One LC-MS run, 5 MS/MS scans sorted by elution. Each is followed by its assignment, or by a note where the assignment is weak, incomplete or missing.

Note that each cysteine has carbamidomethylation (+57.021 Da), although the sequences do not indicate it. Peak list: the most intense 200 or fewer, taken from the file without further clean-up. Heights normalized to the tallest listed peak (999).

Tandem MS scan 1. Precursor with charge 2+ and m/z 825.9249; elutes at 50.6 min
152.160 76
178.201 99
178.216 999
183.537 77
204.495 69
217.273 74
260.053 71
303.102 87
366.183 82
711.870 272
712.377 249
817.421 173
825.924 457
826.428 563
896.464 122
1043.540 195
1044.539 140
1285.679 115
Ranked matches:
  LDHK[GG]FDLMYAKR	fairly confident, 90%
Chemical formula: C74H115N21O20S
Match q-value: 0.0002
Stretches of unproven order: L1-D2, D6-R12
Peak labels:
| m/z | ion |
|---|---|
| 366.183 | b3+ |
| 711.870 | y10++ |
| 712.377 | y10++ isotope |
| 817.421 | precursor-NH3++ |
| 825.924 | precursor++ |
| 826.428 | precursor++ isotope |
| 896.464 | y7+ |
| 1043.540 | y8+ |
| 1044.539 | y8+ isotope |
| 1285.679 | y9+ |

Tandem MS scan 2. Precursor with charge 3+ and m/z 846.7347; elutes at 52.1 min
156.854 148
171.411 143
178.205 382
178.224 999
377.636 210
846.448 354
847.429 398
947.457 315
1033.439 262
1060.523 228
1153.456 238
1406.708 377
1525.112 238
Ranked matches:
  AK[GG]CDVDETVSSATLSEETEKPK	tentative, 60%
Peak labels:
| m/z | ion |
|---|---|
| 947.457 | y8+ |
| 1033.439 | b8+ |
| 1406.708 | y13+ |

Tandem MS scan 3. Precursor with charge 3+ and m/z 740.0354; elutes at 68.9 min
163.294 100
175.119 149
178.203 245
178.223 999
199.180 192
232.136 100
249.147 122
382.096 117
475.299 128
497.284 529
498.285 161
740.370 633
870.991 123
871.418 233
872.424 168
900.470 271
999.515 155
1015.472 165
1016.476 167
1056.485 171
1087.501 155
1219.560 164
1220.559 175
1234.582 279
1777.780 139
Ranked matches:
  DATSK[GG]VALVYGQMNEPPGAR	fairly confident, 90%
Chemical formula: C94H152N28O32S
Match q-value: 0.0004
Protein match: ATP synthase F(1) complex subunit beta, mitochondrial (ATP5F1B, P06576)
Location: 260-279
Stretches of unproven order: D1-L8, G11-Q12, M13-E15, P16-A19
Peak labels:
| m/z | ion |
|---|---|
| 175.119 | y1+ |
| 249.147 | y5++ |
| 497.284 | y5+ |
| 498.285 | y5+ isotope |
| 871.418 | y8+ |
| 872.424 | y8+ isotope |
| 900.470 | b8+ |
| 1056.485 | y10+ |
| 1219.560 | y11+ |
| 1220.559 | y11+ isotope |

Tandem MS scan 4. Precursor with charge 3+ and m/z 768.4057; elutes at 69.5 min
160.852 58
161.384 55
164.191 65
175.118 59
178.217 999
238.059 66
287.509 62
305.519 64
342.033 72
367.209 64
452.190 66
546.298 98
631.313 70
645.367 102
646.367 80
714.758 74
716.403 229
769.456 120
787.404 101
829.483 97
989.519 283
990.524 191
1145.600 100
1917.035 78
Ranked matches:
  LGSTAIGIQTSEGVCLAVEK[GG]R	fairly confident, 90%
Chemical formula: C96H167N29O34S
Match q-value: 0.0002
Protein match: Proteasome subunit alpha type-5 (PSMA5, P28066)
Location: 33-53
Stretches of unproven order: L1-E12, G13-V14, E19-K20
Peak labels:
| m/z | ion |
|---|---|
| 175.118 | y1+ |
| 546.298 | y3+ |
| 645.367 | y4+ |
| 646.367 | y4+ isotope |
| 716.403 | y5+ |
| 829.483 | y6+ |
| 989.519 | y7+ |
| 990.524 | y7+ isotope |
| 1145.600 | y9+ |

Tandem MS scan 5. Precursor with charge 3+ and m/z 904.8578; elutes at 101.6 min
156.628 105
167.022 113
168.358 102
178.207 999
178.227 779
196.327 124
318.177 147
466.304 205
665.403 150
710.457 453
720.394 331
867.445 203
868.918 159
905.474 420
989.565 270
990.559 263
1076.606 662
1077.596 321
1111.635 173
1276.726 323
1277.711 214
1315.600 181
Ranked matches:
  IAGK[GG]IIPAIATTTATVSGLVALEM[Oxidation]IK	tentative, 60%
Peak labels:
| m/z | ion |
|---|---|
| 710.457 | b6+ |
| 720.394 | y6+ |
| 989.565 | y9+ |
| 1076.606 | y10+ |
| 1276.726 | y12+ |

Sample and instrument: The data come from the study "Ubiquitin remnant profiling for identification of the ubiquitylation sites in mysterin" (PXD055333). Sample: Homo sapiens. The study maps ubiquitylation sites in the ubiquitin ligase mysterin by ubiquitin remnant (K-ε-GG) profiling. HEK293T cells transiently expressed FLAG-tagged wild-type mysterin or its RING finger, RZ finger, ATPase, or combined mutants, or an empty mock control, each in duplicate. Sample details: strain: HEK293T; material: cells; genotype: mysterin RING finger mutant (H4014N) overexpression; extract: K-ε-GG ubiquitin remnant peptide enrichment. The digest was prepared with trypsin. Instrument and fragmentation method: Orbitrap Fusion Lumos, HCD.